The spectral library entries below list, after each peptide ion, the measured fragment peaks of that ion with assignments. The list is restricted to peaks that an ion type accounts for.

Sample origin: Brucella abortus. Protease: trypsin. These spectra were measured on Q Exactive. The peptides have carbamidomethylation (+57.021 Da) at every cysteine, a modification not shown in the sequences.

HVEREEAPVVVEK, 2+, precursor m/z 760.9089
524.266[100](b9^2)  573.799[91](b10^2)  1146.586[66](b10)  1047.524[52](b9)  375.223[49](y3)
258.146[45](y2-H2O)  1245.636[40](b11)  474.729[37](b8^2)  851.396[34](b7)  147.113[33](y1)
276.154[27](y2)  129.103[19](y1-H2O)  1217.662[12](a11)  780.372[11](b6)  209.141[10](a2)
Probability: 99%